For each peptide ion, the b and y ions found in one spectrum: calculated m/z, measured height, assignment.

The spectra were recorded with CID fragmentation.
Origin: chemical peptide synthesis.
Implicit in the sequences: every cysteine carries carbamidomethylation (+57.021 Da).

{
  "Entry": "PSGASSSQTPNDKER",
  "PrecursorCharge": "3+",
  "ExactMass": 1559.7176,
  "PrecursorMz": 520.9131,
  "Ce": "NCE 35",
  "productMz": [175.119, 185.092, 216.632, 242.114, 304.162, 313.151, 379.693, 400.183, 430.217, 432.257, 487.215, 494.246, 537.762, 581.278, 624.794, 660.313, 661.326, 688.824, 693.810, 702.305, 732.340, 758.379, 803.353, 859.427, 1129.476],
  "int": [20, 50, 40, 20, 10, 30, 150, 20, 30, 40, 20, 20, 30, 90, 260, 70, 30, 589, 30, 40, 999, 170, 20, 40, 20],
  "ann": ["y1", "b2", "y3^2+", "b3", "y2", "b4", "y6^2+", "b5", "y7^2+", "y3", "b6", "y8^2+", "y9^2+", "y10^2+", "y11^2+", "y12^2+", "y5", "y13^2+", "b14^2+", "b8", "y14^2+", "y6", "b9", "y7", "b12"]
}

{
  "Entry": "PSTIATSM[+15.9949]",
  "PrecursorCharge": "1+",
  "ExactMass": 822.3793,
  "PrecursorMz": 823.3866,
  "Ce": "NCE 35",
  "productMz": [253.085, 286.140, 354.133, 399.224, 425.170, 470.261, 538.254, 571.309, 639.302, 658.341, 726.334],
  "int": [100, 100, 250, 283, 616, 999, 300, 899, 200, 966, 83],
  "ann": ["y2", "b3", "y3", "b4", "y4", "b5", "y5", "b6", "y6", "b7", "y7"]
}

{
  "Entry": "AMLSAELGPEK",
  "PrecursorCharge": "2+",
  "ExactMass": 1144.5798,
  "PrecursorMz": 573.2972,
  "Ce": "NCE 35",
  "productMz": [203.085, 272.160, 276.155, 316.169, 373.208, 403.201, 430.230, 472.258, 474.238, 537.779, 543.314, 603.281, 672.356, 716.365, 743.393, 773.386, 830.425, 943.509, 999.482],
  "int": [200, 30, 10, 130, 90, 160, 370, 999, 180, 120, 280, 140, 460, 210, 589, 80, 929, 729, 80],
  "ann": ["b2", "y5^2+", "y2", "b3", "y3", "b4", "y4", "y9^2+", "b5", "y10^2+", "y5", "b6", "y6", "b7", "y7", "b8", "y8", "y9", "b10"]
}

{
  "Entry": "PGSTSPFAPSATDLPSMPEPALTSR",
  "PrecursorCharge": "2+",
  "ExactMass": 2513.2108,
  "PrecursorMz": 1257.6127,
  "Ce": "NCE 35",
  "productMz": [430.193, 476.283, 644.373, 674.314, 745.352, 773.415, 842.404, 870.468, 885.441, 920.959, 929.436, 994.493, 1000.473, 1001.508, 1043.020, 1086.536, 1088.541, 1101.521, 1137.060, 1180.576, 1185.593, 1209.086, 1216.548, 1298.677, 1329.632, 1413.704, 1426.685, 1513.717, 1514.752, 1585.789, 1644.757, 1672.821, 1741.810, 1769.874, 1840.911, 1870.853, 1987.979],
  "int": [20, 10, 220, 30, 100, 20, 20, 500, 60, 20, 20, 10, 40, 110, 150, 60, 60, 40, 20, 40, 899, 10, 380, 549, 180, 120, 20, 30, 160, 70, 130, 40, 20, 999, 130, 90, 20],
  "ann": ["b5", "y4", "y6", "b7", "b8", "y7", "b9", "y8", "y17^2+", "y18^2+", "b10", "y19^2+", "b11", "y9", "y20^2+", "y21^2+", "y10", "b12", "y22^2+", "y23^2+", "y11", "y24^2+", "b13", "y12", "b14", "y13", "b15", "b16", "y14", "y15", "b17", "y16", "b18", "y17", "y18", "b19", "y19"]
}